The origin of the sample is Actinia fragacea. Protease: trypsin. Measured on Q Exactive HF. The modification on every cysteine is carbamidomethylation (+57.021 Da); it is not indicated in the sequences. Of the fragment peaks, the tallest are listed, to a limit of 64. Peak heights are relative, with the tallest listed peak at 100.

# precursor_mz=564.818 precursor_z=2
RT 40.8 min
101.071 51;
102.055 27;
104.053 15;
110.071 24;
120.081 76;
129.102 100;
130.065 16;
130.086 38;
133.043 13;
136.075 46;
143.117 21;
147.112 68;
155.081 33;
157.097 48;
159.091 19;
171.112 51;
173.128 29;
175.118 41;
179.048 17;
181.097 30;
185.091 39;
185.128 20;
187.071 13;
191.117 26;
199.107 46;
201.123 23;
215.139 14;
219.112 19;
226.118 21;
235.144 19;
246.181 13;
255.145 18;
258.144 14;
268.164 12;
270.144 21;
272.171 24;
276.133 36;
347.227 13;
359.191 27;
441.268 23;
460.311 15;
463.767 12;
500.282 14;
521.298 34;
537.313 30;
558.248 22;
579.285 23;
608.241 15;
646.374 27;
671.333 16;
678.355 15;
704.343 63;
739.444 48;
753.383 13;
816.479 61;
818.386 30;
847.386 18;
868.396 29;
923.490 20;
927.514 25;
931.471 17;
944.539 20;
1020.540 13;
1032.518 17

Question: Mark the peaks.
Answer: 147.11 -> y1+ +K; 246.18 -> y2+ +V; 347.23 -> y3+ +T; 460.31 -> y4+ +L; 646.37 -> y6+ +AD; 816.48 -> y8+ +GL; 944.54 -> y9+ +Q; 521.30 -> y10++ +P; 185.09 -> b2+ +SP; 129.10 -> y1-H2O+; 130.09 -> y1-NH3+; 927.51 -> y9-NH3+; 463.77 -> y9-H2O++; 157.10 -> a2+; 101.07 -> imm(Q)

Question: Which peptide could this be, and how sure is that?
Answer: SPQGLADLTVK
How sure: high, 99%

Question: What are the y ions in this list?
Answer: y1, y2, y3, y4, y6, y8, y9 and y10.

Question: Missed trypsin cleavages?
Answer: No.

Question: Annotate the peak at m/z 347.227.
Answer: The ion y3+ accounts for m/z 347.227: the last 3 residues (TVK), charge 1+.